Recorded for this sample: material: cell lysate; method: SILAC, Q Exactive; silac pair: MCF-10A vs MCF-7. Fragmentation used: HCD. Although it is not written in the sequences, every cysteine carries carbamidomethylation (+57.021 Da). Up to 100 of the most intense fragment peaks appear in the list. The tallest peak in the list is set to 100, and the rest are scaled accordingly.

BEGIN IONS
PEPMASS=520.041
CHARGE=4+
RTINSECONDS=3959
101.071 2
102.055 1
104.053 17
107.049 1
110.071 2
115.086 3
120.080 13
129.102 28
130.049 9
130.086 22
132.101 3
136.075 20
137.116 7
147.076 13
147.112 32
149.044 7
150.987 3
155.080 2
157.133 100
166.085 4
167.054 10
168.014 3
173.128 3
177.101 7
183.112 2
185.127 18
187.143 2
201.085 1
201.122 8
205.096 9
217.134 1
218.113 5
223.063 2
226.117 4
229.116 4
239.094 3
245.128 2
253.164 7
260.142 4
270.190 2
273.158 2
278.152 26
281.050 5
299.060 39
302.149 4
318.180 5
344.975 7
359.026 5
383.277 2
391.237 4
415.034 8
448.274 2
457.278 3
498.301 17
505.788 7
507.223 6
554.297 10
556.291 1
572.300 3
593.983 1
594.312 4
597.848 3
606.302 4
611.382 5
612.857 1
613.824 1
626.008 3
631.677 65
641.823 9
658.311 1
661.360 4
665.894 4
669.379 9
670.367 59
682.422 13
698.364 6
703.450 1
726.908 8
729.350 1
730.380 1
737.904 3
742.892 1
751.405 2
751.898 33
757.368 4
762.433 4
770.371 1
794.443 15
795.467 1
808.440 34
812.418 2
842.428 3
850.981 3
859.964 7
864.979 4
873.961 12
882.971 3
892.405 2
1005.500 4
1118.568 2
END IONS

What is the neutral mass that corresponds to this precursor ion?
M = (m/z − 1.00728) × 4 = 2076.135 Da.

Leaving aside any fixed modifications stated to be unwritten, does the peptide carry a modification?
No modifications to list.

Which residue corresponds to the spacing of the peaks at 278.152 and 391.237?
Gap 113.085: leucine or isoleucine (L/I), residue mass 113.084.

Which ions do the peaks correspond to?
147.112	y1
278.152	y2
391.237	y3
554.297	y4
770.371	y6
606.302	y10++
641.823	y11++
698.364	y12++
812.418	y14++
593.983	y15+++
631.677	y16+++
185.127	b2
682.422	b6
597.848	b11++
762.433	b14++
129.102	y1-H2O
130.086	y1-NH3
260.142	y2-H2O
157.133	a2
201.122	int(LD-CO)
217.134	int(LM-CO)
229.116	int(LD)
245.128	int(LM)
270.190	int(LR)
383.277	int(ILR)
498.301	int(LRLD)
104.053	M immonium
136.075	Y immonium

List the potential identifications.
1. AILRLDLAGRDLTDYLMK, secure, 99%

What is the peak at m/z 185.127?
m/z 185.127, ion b2, the first 2 residues (AI), charge 1+.